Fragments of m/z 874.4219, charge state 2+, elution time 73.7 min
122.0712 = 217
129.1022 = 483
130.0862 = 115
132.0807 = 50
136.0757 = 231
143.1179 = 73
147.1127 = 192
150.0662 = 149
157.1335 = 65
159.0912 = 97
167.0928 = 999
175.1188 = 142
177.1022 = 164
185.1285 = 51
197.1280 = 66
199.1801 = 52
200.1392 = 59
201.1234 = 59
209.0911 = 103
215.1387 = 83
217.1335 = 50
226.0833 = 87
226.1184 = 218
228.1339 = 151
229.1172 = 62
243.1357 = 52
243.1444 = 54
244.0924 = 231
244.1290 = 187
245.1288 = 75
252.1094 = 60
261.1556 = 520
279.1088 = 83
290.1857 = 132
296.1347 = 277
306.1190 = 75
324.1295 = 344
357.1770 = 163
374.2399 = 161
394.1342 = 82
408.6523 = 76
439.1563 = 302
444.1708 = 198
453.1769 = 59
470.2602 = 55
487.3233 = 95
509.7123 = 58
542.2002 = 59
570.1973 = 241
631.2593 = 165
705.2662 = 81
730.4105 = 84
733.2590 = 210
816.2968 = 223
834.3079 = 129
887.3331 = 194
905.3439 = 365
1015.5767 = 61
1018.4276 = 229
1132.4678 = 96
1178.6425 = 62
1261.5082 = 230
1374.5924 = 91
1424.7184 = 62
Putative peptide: (+57.02)-HEDMYTAINELINK (prob. 35%); H(+57.02)EDMYTAINELINK (prob. 30%); HE(+57.02)DMYTAINELINK (prob. 10%)
Same sequence; the site is what is uncertain.
Identified fragments under the best match: 147.1127 y(1)+, 261.1556 y(2)+, 374.2399 y(3)+, 487.3233 y(4)+, 730.4105 y(6)+, 1015.5767 y(9)+, 1178.6425 y(10)+, 1424.7184 y(12)+, 324.1295 b(2)+, 439.1563 b(3)+, 570.1973 b(4)+, 733.2590 b(5)+, 834.3079 b(6)+, 905.3439 b(7)+, 453.1769 b(7)++, 1018.4276 b(8)+, 509.7123 b(8)++, 1132.4678 b(9)+, 1261.5082 b(10)+, 631.2593 b(10)++, 1374.5924 b(11)+, 129.1022 y(1)-H2O+, 130.0862 y(1)-NH3+, 243.1444 y(2)-H2O+, 244.1290 y(2)-NH3+, 306.1190 b(2)-H2O+, 816.2968 b(6)-H2O+, 887.3331 b(7)-H2O+, 444.1708 b(7)-H2O++, 167.0928 a(1)+, 296.1347 a(2)+, 542.2002 a(4)+, 705.2662 a(5)+, 157.1335 internal AI-CO, 185.1285 internal AI, 200.1392 internal IN-CO, 215.1387 internal EL-CO, 226.0833 internal NE-H2O, 228.1339 internal IN, 243.1357 internal EL, 244.0924 internal NE, 357.1770 internal INE, 470.2602 internal INEL, 136.0757 immonium Y

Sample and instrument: Derived from Escherichia coli. Cleaved with trypsin. Data were collected with HCD fragmentation on Q Exactive.